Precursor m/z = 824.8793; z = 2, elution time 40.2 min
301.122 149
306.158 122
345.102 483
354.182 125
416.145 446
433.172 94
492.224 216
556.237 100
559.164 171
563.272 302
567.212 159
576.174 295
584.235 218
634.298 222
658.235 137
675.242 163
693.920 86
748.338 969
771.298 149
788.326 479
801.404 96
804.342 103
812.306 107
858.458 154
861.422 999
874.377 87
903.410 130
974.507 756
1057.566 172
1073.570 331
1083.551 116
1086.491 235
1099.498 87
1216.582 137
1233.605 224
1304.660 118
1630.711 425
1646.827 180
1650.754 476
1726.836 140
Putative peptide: DDNAC[Carbamidomethyl]VLLNAAGEMR, probability 99%
Modified residues: carbamidomethylation on C5
Theoretical neutral mass: 1647.7345 Da
Matched intensity: 62%
Backbone bonds with an ion: 10 of 14
Source protein: Large ribosomal subunit protein uL14 (rplN, A5FMZ0)
Taxon: Flavobacterium johnsoniae
Specificity: one end was not made by the enzyme
Marked peaks: 306.158 = y2 | 492.224 = y4 | 634.298 = y6 | 748.338 = y7 | 861.422 = y8 | 974.507 = y9 | 1073.570 = y10 | 1233.605 = y11 | 1304.660 = y12 | 345.102 = b3 | 416.145 = b4 | 576.174 = b5 | 675.242 = b6 | 788.326 = b7 | 1086.491 = b10 | 1216.582 = y11-NH3 | 771.298 = b7-NH3

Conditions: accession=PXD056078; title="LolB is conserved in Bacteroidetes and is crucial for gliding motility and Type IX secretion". In terms of species, the sample is from Flavobacterium johnsoniae. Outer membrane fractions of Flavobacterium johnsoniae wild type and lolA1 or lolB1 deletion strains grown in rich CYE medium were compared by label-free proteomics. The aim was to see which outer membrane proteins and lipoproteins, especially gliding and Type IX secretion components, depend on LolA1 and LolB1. Protein digestion was performed with trypsin. The experiment used timsTOF Pro as its mass spectrometer.